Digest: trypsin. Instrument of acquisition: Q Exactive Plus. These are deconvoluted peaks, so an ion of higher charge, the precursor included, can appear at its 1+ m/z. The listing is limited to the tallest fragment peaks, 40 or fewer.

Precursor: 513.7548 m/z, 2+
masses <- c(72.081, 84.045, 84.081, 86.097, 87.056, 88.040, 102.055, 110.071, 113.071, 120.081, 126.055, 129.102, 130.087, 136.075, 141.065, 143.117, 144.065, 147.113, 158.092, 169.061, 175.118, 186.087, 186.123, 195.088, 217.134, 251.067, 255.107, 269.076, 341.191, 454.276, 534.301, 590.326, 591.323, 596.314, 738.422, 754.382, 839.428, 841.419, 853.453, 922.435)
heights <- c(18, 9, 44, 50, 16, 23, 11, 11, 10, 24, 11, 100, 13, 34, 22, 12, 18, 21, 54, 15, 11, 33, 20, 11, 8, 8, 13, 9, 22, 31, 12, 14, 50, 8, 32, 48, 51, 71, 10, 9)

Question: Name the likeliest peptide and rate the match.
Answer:
#1 NASYGPVYR: 0.99

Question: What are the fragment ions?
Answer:
ion	m/z
imm(V)	72.081
a1	87.056
imm(Y)	136.075
a2	158.092
b2-NH3	169.061
y1	175.118
b2	186.087
b3-H2O	255.107
y4	534.301
y5	591.323
y6	754.382
y7	841.419

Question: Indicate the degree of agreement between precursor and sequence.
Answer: The calculated m/z is 513.7538, so the error is +1.9 ppm.